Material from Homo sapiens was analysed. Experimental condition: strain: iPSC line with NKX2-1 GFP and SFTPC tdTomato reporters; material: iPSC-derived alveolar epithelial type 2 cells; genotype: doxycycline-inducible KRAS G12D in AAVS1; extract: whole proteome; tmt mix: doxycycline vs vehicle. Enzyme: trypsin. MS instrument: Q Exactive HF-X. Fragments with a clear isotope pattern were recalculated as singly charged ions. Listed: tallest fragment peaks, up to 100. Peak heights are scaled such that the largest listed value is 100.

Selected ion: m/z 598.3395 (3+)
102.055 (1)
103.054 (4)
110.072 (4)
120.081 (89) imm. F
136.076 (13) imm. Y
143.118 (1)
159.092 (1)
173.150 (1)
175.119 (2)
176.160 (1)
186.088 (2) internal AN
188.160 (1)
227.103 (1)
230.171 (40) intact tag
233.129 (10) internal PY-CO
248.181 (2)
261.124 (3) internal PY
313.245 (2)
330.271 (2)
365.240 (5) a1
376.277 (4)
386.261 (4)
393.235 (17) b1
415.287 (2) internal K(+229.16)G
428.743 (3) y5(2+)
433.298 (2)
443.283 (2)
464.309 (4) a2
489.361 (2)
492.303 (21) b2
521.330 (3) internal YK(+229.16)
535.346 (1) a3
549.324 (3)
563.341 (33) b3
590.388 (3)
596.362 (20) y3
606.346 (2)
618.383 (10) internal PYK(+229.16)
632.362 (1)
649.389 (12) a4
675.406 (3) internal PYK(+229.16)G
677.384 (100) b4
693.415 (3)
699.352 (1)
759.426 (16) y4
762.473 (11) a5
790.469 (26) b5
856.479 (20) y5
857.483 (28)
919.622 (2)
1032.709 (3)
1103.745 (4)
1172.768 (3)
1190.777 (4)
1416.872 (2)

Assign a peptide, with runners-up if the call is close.
(+229.16)-YVANIFPYK(+229.16)GY - fairly high, 90%; or (+229.16)-YVANLFPYK(+229.16)GY - very low, 10%
The I/L forms fit the peaks equally well.

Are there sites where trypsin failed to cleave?
Cleavage was missed after K9, for a total of 1.

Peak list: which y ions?
y3, y4 and y5.